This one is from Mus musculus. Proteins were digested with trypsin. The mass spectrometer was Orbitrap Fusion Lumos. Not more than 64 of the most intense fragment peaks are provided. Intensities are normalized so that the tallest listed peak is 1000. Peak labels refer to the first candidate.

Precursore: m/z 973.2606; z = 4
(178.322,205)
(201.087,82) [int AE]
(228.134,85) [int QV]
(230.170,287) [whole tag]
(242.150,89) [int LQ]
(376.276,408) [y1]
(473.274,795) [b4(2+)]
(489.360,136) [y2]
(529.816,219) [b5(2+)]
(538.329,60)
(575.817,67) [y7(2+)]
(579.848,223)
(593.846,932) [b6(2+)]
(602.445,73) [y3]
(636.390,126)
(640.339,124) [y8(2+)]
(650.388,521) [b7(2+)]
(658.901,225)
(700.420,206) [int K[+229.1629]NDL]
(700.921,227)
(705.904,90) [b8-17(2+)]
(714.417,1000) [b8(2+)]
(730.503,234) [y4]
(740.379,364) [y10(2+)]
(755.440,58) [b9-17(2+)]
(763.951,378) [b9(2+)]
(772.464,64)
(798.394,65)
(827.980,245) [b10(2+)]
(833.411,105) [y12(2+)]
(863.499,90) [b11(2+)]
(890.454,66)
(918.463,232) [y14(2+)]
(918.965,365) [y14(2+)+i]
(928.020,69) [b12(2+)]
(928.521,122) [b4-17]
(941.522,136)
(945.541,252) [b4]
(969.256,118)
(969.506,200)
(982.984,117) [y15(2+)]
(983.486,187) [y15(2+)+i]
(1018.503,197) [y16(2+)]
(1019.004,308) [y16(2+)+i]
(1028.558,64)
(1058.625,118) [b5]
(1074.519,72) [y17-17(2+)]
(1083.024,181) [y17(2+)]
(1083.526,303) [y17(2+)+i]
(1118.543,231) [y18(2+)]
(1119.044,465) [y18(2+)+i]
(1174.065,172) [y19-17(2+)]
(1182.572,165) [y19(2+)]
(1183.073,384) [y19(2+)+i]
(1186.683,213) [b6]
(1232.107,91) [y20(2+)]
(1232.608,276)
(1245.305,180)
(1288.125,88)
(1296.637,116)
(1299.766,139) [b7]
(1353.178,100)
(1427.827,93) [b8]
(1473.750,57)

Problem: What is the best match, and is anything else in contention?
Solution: [+229.1629]-EK[+229.1629]NDLQLQVQAEAEGLADAEERC[+45.9877]DQLIK[+229.1629], 99%